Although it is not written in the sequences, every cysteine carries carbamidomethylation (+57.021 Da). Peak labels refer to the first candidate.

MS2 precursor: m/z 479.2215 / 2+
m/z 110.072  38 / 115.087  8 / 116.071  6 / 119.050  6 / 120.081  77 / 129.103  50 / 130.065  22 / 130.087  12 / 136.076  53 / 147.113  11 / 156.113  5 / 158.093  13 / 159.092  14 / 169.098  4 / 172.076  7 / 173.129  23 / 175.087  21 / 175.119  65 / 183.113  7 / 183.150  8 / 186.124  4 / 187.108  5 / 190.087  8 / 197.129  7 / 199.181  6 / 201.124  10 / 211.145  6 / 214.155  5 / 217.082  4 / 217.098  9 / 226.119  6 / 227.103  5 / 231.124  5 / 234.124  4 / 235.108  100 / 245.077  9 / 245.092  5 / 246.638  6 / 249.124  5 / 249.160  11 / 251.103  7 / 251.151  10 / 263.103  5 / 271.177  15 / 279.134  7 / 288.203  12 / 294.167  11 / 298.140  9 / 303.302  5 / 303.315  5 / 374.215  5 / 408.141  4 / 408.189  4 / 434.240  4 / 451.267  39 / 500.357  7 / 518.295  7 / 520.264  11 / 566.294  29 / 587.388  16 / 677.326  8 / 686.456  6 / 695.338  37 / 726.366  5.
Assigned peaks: y1+ (175.119), y2+ (288.203), y3+ (451.267), y4+ (566.294), y5+ (695.338), b2+ (263.103), y1-NH3+ (158.093), y2-NH3+ (271.177), y3-NH3+ (434.240), y5-H2O+ (677.326), b2-H2O+ (245.092), a2+ (235.108), internal ED-CO (217.082), internal ED (245.077), internal EDY (408.141), imm F (120.081), imm Y (136.076)
Putative peptide: DFEDYIR
How sure: 99%
Chemical formula: C43H60N10O15; Precursor mass error: +4.7 ppm; Matched intensity: 51%; Backbone bonds with an ion: 5 of 6; Protein: Phospholipid-transporting ATPase ABCA3 (Abca3, Q8R420); Measured neutral mass: 956.428 Da

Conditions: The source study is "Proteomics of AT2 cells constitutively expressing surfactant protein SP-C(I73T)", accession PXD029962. Source organism: Mus musculus. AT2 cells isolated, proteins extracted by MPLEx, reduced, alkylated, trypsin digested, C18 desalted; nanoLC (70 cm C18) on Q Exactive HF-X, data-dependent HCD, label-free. Sample details: strain: C57BL/6J; material: isolated lung alveolar type 2 cells; genotype: Sftpc I73T knock-in (I73T/CreERT). Protease for the digest: trypsin. Fragmentation | HCD.